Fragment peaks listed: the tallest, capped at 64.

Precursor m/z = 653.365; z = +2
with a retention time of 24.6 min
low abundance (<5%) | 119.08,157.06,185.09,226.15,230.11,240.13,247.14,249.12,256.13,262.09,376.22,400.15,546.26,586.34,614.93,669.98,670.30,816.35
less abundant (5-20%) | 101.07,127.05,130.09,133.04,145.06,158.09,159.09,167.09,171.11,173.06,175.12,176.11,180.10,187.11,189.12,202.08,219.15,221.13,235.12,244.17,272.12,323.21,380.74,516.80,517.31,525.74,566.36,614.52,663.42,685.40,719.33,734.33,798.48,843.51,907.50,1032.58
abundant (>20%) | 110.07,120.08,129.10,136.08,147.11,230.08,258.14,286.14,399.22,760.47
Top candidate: [+57.0215]-VEIM[+15.9949]PPPPKPK
Match confidence: fair, 65%
Close rivals: VE[+57.0215]IM[+15.9949]PPPPKPK (speculative, 10%)
Localization is not certain.
Ion assignments under the best match:
m/z 147.11: y1 +K
m/z 244.17: y2 +P
m/z 566.36: y5 +PPK
m/z 663.42: y6 +P
m/z 760.47: y7 +P
m/z 380.74: y7^2
m/z 907.50: y8 +M[+15.9949]
m/z 286.14: b2 +[+57.0215]-VE
m/z 399.22: b3 +I
m/z 546.26: b4 +M[+15.9949]
m/z 130.09: y1-NH3
m/z 226.15: y2-H2O
m/z 843.51: y8-CH4SO
m/z 129.10: a1
m/z 258.14: a2
m/z 323.21: int. PPK
m/z 517.31: int. PPPPK

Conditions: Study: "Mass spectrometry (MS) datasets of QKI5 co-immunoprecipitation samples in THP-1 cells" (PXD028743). Sampled organism(s): Homo sapiens. Sample conditions: strain: THP-1; material: nuclear lysate; treatment: anti-QKI5 immunoprecipitation. Protease: trypsin. Measured on Q Exactive (HCD).